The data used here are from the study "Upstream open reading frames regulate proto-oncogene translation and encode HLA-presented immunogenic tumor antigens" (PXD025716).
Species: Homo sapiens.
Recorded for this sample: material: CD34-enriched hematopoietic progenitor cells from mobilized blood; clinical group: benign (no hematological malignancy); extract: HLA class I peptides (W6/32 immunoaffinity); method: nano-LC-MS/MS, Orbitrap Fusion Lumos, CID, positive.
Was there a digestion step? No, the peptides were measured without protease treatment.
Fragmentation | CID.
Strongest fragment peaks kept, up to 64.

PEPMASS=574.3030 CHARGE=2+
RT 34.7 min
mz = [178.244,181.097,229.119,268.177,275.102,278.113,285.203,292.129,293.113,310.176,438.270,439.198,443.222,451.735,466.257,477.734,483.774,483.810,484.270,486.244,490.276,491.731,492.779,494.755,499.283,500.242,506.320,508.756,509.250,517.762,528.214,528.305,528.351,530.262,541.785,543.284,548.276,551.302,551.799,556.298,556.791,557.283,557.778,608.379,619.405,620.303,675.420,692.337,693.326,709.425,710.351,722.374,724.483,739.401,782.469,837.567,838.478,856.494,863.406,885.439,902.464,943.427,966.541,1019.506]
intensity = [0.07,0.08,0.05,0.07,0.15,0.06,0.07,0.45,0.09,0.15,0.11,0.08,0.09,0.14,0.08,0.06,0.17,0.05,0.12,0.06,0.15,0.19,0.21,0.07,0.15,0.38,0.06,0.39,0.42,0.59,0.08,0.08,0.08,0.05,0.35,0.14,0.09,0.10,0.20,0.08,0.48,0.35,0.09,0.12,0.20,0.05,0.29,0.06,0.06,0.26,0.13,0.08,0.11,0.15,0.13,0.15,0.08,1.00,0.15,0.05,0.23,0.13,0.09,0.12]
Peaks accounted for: 620.303 (y5) | 863.406 (y7 +WG) | 1019.506 (y8 +R) | 285.203 (b2 +KR) | 528.305 (b4 +WG) | 739.401 (b6 +PN) | 902.464 (b7 +Y) | 451.735 (b7^2) | 508.756 (b8^2 +N) | 229.119 (y2-NH3) | 268.177 (b2-NH3) | 722.374 (b6-NH3) | 885.439 (b7-NH3) | 443.222 (b7-NH3^2) | 500.242 (b8-NH3^2)
Candidate: KRWGPNYNL
P(correct): 99%
Runners-up: nothing close
Mods: none; Calculated mass: 1146.5934 Da; Cleavages seen: 6 of 8; Taxon: Homo sapiens; Neutral mass: 1146.591 Da; Order not shown by the fragments: W3-G4, P5-N6
Likely interfering peptide: YQFTGIKKY/2 at m/z 574.31, with 292.129 (b2) | 310.176 (y2) | 438.270 (y3) | 439.198 (b3) | 608.379 (y5) | 709.425 (y6) | 710.351 (b6) | 856.494 (y7) | 966.541 (b8)